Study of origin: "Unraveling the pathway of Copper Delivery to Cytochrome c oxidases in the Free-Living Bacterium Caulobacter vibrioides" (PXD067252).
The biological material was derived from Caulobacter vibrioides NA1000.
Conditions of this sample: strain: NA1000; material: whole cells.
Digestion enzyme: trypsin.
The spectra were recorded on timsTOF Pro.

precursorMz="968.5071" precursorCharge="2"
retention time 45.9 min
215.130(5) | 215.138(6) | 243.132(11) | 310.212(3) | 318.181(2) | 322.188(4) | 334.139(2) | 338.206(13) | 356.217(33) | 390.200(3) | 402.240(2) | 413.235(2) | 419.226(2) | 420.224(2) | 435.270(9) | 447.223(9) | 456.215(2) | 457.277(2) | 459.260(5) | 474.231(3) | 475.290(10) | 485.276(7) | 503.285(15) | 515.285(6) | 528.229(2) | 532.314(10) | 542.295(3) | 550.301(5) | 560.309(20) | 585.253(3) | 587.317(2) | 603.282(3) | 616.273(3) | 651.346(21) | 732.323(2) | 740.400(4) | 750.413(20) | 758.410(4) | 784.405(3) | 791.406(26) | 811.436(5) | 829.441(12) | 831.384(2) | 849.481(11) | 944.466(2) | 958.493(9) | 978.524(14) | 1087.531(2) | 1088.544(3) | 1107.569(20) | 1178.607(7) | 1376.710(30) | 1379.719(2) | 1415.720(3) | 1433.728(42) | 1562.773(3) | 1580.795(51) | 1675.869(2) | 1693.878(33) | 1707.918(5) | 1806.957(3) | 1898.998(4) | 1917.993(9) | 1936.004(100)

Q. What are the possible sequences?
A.
1) ELLFGPTAEEVVTDIFR | 99%

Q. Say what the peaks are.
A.
- a(2), 215.138
- b(2), 243.132
- int(LFG), 318.181
- y(2), 322.188
- b(3)-H2O, 338.206
- b(3), 356.217
- y(3), 435.270
- a(4), 475.290
- b(4)-H2O, 485.276
- b(4), 503.285
- int(PTAEE), 528.229
- a(5), 532.314
- b(5)-H2O, 542.295
- y(4), 550.301
- b(5), 560.309
- y(5), 651.346
- b(7)-H2O, 740.400
- y(6), 750.413
- b(7), 758.410
- b(8)-H2O, 811.436
- b(8), 829.441
- y(7), 849.481
- b(9), 958.493
- y(8), 978.524
- b(10), 1087.531
- y(9), 1107.569
- y(10), 1178.607
- y(12), 1376.710
- y(13)-H2O, 1415.720
- y(13), 1433.728
- y(14)-H2O, 1562.773
- y(14), 1580.795
- y(15)-H2O, 1675.869
- y(15), 1693.878
- y(16), 1806.957
- prec, 1936.004